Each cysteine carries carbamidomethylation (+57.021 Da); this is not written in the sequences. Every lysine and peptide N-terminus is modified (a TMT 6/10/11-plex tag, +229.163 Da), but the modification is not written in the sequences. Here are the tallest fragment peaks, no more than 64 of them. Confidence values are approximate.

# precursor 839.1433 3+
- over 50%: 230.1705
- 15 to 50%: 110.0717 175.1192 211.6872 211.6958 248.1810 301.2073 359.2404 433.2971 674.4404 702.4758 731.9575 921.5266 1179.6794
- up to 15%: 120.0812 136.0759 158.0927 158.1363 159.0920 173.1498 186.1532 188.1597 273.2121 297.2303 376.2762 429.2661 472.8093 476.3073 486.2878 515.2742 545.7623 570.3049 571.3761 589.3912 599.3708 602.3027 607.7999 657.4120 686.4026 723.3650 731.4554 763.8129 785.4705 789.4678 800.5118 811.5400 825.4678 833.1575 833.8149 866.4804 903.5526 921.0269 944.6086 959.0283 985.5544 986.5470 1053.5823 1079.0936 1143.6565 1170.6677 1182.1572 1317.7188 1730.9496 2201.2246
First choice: AQGLSVGGSLVEEDKLDLAR, 99%
Elemental formula: C103[13C]8H189N27[15N]2O36; Observed mass: 2514.408 Da
Assigned peaks:
158.0927,y1-17
175.1192,y1
230.1705,intact tag
273.2121,a1
301.2073,b1
359.2404,y3
429.2661,b2
472.8093,y6(2+)
486.2878,b3
571.3761,a4
599.3708,b4
686.4026,b5
785.4705,b6
825.4678,b7-17
944.6086,y6
959.0283,y16(2+)
986.5470,b9
1079.0936,b17(2+)
1170.6677,y8-18
1317.7188,y9
1730.9496,y14

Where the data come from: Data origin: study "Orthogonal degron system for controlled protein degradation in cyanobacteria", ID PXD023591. In terms of species, the sample is from Synechococcus elongatus PCC 7942 = FACHB-805. The study installs and optimizes an orthogonal degron system for inducible, controlled protein degradation in the cyanobacterium Synechococcus elongatus PCC 7942. Proteome-wide effects were assessed by TMT-labelled quantitative proteomics comparing uninduced cultures with cultures induced for 2 h and 4 h, three replicates each, all multiplexed in one run. Acetone precipitation, TFE-assisted reduction/alkylation, trypsin/LysC digestion, C18 StageTip cleanup, TMT labelling and pooling; nanoLC C18 125-min gradient on Q Exactive HF-X, top-15 HCD DDA. Experimental condition: strain: PCC 7942; method: TMT labelling, nanoLC-MS/MS Q Exactive HF-X, HCD DDA; mixed conditions: uninduced, 2 h induced, 4 h induced degron system (3 replicates each). Protein digestion was performed with trypsin.